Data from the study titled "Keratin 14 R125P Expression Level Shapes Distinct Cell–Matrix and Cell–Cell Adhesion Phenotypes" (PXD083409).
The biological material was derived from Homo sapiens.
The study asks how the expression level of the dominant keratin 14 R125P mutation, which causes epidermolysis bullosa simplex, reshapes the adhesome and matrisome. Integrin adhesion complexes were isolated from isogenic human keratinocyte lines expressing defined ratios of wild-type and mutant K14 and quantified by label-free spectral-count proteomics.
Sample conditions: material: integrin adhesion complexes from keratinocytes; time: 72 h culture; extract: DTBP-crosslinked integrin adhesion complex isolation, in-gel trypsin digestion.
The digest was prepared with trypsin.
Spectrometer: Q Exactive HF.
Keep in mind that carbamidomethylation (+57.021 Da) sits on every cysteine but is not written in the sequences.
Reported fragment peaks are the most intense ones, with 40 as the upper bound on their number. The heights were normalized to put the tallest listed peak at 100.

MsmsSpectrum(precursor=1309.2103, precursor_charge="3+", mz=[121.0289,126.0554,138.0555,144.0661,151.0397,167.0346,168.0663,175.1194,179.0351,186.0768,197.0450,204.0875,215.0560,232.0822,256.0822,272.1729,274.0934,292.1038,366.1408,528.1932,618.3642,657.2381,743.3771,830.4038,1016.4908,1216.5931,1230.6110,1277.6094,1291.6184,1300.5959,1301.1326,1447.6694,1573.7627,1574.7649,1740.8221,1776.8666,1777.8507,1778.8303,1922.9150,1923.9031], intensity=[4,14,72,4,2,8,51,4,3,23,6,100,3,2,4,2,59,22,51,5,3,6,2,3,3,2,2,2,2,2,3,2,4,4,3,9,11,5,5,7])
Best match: N[Glycan:HexNAc4Hex5Fuc1NeuAc2]ATASLWSGPGLEDR isolated at M+1
Probability correct: 0.90
Not ruled out: none in contention
Bonds covered: 5 of 14; Source protein: Laminin subunit beta-3 (LAMB3, Q13751); Protein positions: 604-618; Species: Homo sapiens
Peak identities:
ox HexNAc fragment: 138.06
ox HexNAc fragment: 144.07
ox HexNAc-2H2O: 168.07
y1: 175.12
ox HexNAc-H2O: 186.08
ox HexNAc: 204.09
ox NeuAc-H2O: 274.09
ox NeuAc: 292.10
ox HexHexNAc: 366.14
ox Hex2HexNAc: 528.19
ox HexHexNAcNeuAc: 657.24
y7: 743.38
y8: 830.40
y9: 1016.49
y11: 1216.59
Y0: 1573.76
Y0 iso1: 1574.76
Y1: 1776.87
Y1+Fuc: 1922.92
Y1+Fuc iso1: 1923.90